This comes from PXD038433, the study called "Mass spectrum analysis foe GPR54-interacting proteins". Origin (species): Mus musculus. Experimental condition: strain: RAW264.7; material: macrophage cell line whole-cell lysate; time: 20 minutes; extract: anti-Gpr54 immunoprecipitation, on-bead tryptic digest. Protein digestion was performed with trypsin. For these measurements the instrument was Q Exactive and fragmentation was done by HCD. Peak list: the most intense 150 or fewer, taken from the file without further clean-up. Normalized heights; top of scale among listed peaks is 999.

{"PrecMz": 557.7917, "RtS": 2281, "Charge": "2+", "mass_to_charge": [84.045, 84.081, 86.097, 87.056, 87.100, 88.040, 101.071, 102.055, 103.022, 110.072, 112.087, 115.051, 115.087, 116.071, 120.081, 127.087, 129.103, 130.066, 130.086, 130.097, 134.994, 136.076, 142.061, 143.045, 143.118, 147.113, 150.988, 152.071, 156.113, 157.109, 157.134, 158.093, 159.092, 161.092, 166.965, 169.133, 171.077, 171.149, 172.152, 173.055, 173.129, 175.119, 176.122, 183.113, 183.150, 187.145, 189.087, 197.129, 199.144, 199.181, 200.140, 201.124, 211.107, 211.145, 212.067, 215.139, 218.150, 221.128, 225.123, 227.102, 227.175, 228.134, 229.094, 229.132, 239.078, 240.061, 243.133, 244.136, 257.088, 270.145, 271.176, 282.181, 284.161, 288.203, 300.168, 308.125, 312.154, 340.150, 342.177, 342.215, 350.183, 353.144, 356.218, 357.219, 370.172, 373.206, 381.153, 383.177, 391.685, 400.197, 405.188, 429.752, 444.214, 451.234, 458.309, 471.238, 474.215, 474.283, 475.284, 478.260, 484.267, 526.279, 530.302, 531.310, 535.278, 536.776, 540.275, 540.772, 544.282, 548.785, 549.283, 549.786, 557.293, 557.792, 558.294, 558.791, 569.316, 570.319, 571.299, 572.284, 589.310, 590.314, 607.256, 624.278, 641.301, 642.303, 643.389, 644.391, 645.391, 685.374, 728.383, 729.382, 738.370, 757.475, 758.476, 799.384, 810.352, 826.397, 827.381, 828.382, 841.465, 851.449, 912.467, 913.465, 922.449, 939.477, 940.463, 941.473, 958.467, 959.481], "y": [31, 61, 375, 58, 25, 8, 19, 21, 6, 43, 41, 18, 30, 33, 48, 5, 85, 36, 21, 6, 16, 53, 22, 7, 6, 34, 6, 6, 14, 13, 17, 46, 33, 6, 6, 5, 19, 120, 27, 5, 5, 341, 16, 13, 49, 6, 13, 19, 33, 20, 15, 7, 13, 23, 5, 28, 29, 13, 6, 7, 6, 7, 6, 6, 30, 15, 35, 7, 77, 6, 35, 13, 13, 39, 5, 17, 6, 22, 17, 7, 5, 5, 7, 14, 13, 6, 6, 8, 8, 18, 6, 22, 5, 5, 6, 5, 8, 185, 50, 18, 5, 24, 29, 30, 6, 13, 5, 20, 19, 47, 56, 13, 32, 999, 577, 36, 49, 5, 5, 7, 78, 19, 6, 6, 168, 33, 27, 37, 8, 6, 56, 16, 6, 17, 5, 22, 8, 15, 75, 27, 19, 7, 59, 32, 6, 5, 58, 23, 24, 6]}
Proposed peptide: [Formyl]-NNLRDWLR
ID confidence: highly likely
Chemical formula: C48H75N17O14 | Calculated monoisotopic mass: 1113.5679 Da | Bonds covered: 7 of 7 | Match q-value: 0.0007
Marked peaks: [(175.119, "y1"), (288.203, "y2"), (474.283, "y3"), (589.310, "y4"), (373.206, "y5^2+"), (429.752, "y6^2+"), (143.045, "b1"), (257.088, "b2"), (370.172, "b3"), (526.279, "b4"), (641.301, "b5"), (827.381, "b6"), (940.463, "b7"), (157.109, "y1-H2O"), (158.093, "y1-NH3"), (271.176, "y2-NH3"), (571.299, "y4-H2O"), (572.284, "y4-NH3"), (728.383, "y5-NH3"), (841.465, "y6-NH3"), (478.260, "y7-NH3^2+"), (239.078, "b2-H2O"), (240.061, "b2-NH3"), (353.144, "b3-NH3"), (624.278, "b5-NH3"), (810.352, "b6-NH3"), (405.188, "b6-H2O^2+"), (922.449, "b7-H2O"), (115.051, "a1"), (229.094, "a2"), (342.177, "a3"), (799.384, "a6"), (912.467, "a7"), (548.785, "precursor-H2O^2+"), (549.283, "precursor-NH3^2+"), (557.792, "precursor^2+"), (200.140, "int(NL-CO)"), (228.134, "int(NL)"), (300.168, "int(WL)"), (86.097, "immonium L/I"), (87.056, "immonium N"), (88.040, "immonium D"), (112.087, "immonium R-NH3"), (159.092, "immonium W"), (87.100, "immonium L/I 13C"), (176.122, "y1 13C"), (475.284, "y3 13C"), (549.786, "precursor-NH3^2+ 13C"), (558.294, "precursor^2+ 13C"), (558.791, "precursor^2+ 13C2"), (590.314, "y4 13C"), (642.303, "b5 13C"), (729.382, "y5-NH3 13C"), (828.382, "b6 13C"), (913.465, "a7 13C"), (941.473, "b7 13C")]